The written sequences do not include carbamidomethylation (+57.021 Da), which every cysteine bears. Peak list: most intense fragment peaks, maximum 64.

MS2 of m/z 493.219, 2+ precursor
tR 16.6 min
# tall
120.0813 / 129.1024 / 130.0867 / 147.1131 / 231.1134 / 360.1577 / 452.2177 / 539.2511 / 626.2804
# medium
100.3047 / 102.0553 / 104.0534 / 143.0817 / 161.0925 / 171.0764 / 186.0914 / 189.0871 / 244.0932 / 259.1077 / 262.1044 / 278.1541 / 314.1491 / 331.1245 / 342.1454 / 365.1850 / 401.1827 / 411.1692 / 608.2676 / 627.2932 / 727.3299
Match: [-17.0265]-QFTSSSSMK (confidence 99%)
Modifications: cyclisation to pyroglutamate on the N-terminus
Formula: C41H64N10O16S
Bond coverage: 7 of 8
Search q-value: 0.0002
Observed mass: 984.423 Da
Stretches of unproven order: Q1-F2
Peak identities: [(147.11, "y1"), (278.15, "y2"), (365.19, "y3"), (452.22, "y4"), (539.25, "y5"), (626.28, "y6"), (727.33, "y7"), (259.11, "b2"), (360.16, "b3"), (129.10, "y1-H2O"), (130.09, "y1-NH3"), (608.27, "y6-H2O"), (342.15, "b3-H2O"), (231.11, "a2"), (161.09, "internal TS-CO"), (171.08, "internal TS-H2O"), (189.09, "internal TS"), (244.09, "internal SSS-H2O"), (262.10, "internal SSS"), (104.05, "M immonium"), (120.08, "F immonium")]

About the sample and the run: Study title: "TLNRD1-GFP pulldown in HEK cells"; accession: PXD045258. The sample derives from Homo sapiens. Conditions of this sample: strain: HEK293T; material: cell lysate; genotype: transient expression of GFP; treatment: GFP bait (control); medium: DMEM with 10% fetal bovine serum; extract: GFP-Trap pulldown. Cleavage enzyme: trypsin. Fragment spectra were generated by HCD and measured on Orbitrap Fusion Lumos.